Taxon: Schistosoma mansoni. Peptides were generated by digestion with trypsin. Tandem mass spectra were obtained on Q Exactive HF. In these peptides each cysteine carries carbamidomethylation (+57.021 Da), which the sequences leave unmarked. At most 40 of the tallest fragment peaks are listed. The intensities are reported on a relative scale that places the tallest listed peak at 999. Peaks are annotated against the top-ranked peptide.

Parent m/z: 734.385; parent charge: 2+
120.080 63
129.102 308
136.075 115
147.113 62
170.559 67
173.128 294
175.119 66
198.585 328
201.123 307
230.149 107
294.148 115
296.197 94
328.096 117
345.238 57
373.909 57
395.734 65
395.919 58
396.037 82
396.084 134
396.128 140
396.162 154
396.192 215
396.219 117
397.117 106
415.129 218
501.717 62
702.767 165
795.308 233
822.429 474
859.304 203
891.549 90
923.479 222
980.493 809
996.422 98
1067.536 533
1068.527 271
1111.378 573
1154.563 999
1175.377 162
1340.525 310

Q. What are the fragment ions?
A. 175.12 = y1 +R; 822.43 = y8; 923.48 = y9 +T; 980.49 = y10 +G; 1067.54 = y11 +S; 1154.56 = y12 +S; 201.12 = b2 +IS; 296.20 = b3-H2O; 173.13 = a2

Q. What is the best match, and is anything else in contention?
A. ISLSSGTSGTTSTIR [99%]

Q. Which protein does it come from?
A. RING-type domain-containing protein (A0A5K4FAV1), residues 803 to 817.

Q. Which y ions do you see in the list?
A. y1, y8, y9, y10, y11 and y12.

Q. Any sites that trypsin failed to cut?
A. The peptide contains none.